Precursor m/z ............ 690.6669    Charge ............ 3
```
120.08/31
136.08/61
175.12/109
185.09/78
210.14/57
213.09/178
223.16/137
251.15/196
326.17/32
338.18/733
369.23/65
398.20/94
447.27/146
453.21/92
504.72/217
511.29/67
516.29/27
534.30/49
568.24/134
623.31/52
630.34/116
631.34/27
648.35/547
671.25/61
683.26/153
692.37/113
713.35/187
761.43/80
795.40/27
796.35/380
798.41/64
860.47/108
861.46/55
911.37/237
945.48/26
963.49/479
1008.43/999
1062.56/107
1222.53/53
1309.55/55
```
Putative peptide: HLPVSNISDVPDLDDDYR
Estimated probability: 0.99
PTMs: none
Theoretical neutral mass: 2068.9702 Da
Precursor mass error: +4.2 ppm
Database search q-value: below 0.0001
Source protein: 1-aminocyclopropane-1-carboxylate oxidase 4 (ACO4, Q06588)
Residues: 94-111
Protein's organism: Arabidopsis thaliana
Labelled peaks: {"136.08": "imm Y", "175.12": "y_1", "185.09": "int PD-CO", "213.09": "int PD", "223.16": "a_2", "251.15": "b_2", "326.17": "int PDL", "338.18": "y_2", "398.20": "int PVSN", "447.27": "b_4", "453.21": "y_3", "504.72": "y_8²⁺", "511.29": "int PVSNI", "516.29": "b_5-H2O", "534.30": "b_5", "568.24": "y_4", "630.34": "b_6-H2O", "648.35": "b_6", "671.25": "int PDLDDD", "683.26": "y_5", "761.43": "b_7", "796.35": "y_6", "911.37": "y_7", "945.48": "b_9-H2O", "963.49": "b_9", "1008.43": "y_8", "1062.56": "b_10", "1222.53": "y_10", "1309.55": "y_11"}

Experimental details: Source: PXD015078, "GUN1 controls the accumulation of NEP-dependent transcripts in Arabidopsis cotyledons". The sample was sourced from Arabidopsis thaliana. Sample conditions: strain: Col-0; genotype: wild type; material: seedlings (cotyledons); treatment: none (no lincomycin); time: 6 days after sowing; extract: soluble protein fraction. The peptides come from proteins digested with trypsin. The experiment used Q Exactive as its mass spectrometer.